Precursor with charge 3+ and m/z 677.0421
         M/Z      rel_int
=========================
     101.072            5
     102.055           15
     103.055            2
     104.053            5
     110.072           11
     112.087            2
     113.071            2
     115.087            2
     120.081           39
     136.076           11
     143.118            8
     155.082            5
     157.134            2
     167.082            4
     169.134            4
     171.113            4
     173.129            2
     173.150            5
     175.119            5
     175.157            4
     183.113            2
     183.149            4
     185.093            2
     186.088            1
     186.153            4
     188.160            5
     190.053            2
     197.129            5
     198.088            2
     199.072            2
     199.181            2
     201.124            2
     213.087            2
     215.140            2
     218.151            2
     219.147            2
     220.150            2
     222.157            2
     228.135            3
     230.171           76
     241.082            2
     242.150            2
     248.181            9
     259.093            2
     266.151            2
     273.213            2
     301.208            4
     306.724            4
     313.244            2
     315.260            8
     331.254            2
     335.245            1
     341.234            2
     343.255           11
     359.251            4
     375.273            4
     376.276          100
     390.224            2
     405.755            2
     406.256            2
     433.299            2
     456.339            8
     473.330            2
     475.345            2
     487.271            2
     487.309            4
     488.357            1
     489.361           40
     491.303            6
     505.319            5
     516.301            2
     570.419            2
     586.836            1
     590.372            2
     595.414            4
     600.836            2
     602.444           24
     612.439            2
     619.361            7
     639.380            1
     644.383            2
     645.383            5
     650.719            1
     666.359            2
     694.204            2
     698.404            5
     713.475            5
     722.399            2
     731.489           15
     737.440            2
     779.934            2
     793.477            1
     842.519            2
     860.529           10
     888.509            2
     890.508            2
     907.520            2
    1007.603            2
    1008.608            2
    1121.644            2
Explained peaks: 376.276: y1, 230.171: tag ion, 489.361: y2, 120.081: F immonium, 602.444: y3, 731.489: y4, 102.055: E immonium, 343.255: b1, 860.529: y5, 456.339: b2, 315.260: a1, 713.475: y4-H2O, 595.414: b3-NH3, 359.251: y1-NH3, 306.724: b3++, 644.383: precursor-H3PO4+++, 390.224: b4++, 842.519: y5-H2O, 1121.644: y7, 112.087: R-NH3 immonium, 612.439: b3, 406.256: b5-H3PO4++ iso1, 341.234: b4-H3PO4++, 259.093: int(EE), 405.755: b5-H3PO4++, 600.836: b8-H3PO4++, 1008.608: y6 iso1, 1007.603: y6, 241.082: int(EE-H2O)
Assignment: [TMT6plex]-IIRS[Phospho]ENFEELLK[TMT6plex] - almost certain, 99%
Formula: C83[13C]8H152N19[15N]2O28P
Matched intensity: 64%
Taxon: Homo sapiens
Stretches of unproven order: none

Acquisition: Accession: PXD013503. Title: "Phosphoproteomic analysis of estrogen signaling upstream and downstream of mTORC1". The sample under study is from Homo sapiens. Conditions of this sample: strain: MCF-7; material: cells; mixed conditions: estrogen; estrogen plus rapamycin. Mass spectrometer: Q Exactive.